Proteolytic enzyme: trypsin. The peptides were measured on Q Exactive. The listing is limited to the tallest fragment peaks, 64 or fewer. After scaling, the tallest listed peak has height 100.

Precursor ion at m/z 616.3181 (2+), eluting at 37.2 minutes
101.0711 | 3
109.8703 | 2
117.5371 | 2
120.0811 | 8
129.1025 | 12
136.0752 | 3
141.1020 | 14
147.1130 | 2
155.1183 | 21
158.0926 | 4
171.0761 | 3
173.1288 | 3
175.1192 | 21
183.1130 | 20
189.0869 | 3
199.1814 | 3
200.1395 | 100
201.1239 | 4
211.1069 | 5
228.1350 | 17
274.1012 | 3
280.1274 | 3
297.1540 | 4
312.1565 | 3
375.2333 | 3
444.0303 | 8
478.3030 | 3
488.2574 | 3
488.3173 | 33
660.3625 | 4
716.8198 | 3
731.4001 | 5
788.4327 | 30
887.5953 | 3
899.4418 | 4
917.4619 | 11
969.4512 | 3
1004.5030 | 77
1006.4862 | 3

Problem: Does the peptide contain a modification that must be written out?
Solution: The answer is no.

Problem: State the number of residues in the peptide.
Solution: 12 residues.

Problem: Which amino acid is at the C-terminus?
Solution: R, that is, arginine.

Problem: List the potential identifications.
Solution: NISEGAGDLTVR
Match confidence: 99%

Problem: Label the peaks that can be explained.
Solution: 175.1192 -> y(1)+; 375.2333 -> y(3)+; 488.3173 -> y(4)+; 660.3625 -> y(6)+; 731.4001 -> y(7)+; 788.4327 -> y(8)+; 917.4619 -> y(9)+; 1004.5030 -> y(10)+; 228.1350 -> b(2)+; 158.0926 -> y(1)-NH3+; 899.4418 -> y(9)-H2O+; 211.1069 -> b(2)-NH3+; 297.1540 -> b(3)-H2O+; 200.1395 -> a(2)+; 173.1288 -> int(IS-CO); 183.1130 -> int(IS-H2O); 201.1239 -> int(IS); 274.1012 -> int(SEG)

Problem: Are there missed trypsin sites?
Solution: Count: 0.

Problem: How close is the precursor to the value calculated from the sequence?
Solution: From the calculated m/z, 616.3175, an error of +1.0 ppm follows.

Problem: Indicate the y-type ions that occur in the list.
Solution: y1, y3, y4, y6, y7, y8, y9 and y10.

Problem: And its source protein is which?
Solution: HAMP domain protein (Modular protein) (FUT82_00630, A0A0B7GU10, Treponema phagedenis), residues 339 to 350.